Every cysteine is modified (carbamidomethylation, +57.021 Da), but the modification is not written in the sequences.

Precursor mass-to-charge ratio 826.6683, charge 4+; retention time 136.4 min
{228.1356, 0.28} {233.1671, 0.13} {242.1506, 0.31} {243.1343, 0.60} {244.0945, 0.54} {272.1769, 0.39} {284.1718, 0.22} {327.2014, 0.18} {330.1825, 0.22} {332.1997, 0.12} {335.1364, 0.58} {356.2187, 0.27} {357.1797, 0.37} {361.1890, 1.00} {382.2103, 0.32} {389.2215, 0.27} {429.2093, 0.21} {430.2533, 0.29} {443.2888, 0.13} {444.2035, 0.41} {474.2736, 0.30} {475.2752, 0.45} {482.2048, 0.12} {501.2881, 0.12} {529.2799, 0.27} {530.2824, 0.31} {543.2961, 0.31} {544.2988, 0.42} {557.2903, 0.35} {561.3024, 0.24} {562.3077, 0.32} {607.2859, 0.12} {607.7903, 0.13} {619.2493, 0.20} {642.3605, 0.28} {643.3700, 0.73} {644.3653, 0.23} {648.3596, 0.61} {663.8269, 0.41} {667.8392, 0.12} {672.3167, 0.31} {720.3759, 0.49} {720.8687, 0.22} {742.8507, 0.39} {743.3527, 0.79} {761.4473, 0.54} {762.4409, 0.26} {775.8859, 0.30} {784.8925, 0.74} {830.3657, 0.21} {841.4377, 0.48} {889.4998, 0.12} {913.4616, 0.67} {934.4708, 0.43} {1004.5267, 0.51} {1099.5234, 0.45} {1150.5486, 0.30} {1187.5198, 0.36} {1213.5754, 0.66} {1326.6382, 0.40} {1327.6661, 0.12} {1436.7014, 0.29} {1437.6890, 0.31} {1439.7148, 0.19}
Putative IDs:
  MKGIAFIQDPDGYWIEILNGEGIADICHK - 99%
Formula: C149H227N37O44S2
Mass error: +10.2 ppm
Backbone bonds with an ion: 19 of 28
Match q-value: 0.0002
Organism: Nematostella vectensis
Peak identities: 284.1718 = y2, 444.2035 = y3, 557.2903 = y4, 672.3167 = y5, 743.3527 = y6, 913.4616 = y8, 1099.5234 = y10, 1213.5754 = y11, 607.2859 = y11++, 1326.6382 = y12, 663.8269 = y12++, 1439.7148 = y13, 720.3759 = y13++, 784.8925 = y14++, 841.4377 = y15++, 934.4708 = y16++, 1150.5486 = y20++, 1437.6890 = y25++, 430.2533 = b4, 501.2881 = b5, 648.3596 = b6, 761.4473 = b7, 889.4998 = b8, 1004.5267 = b9, 1436.7014 = b13, 775.8859 = y14-H2O++, 228.1356 = internal LN, 242.1506 = internal IQ, 243.1343 = internal IE, 244.0945 = internal QD, 332.1997 = internal IAF, 356.2187 = internal IEI, 357.1797 = internal IQD, 389.2215 = internal FIQ, 619.2493 = internal PDGYW, 607.7903 = y11++ M+1

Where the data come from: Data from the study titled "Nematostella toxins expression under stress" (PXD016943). The sample under study is from Nematostella vectensis. Sample conditions: material: whole polyps (3 females pooled); strain: North Carolina population; treatment: control (20 °C, normal conditions). Protease for the digest: trypsin. MS2 spectra: HCD, acquired on Q Exactive.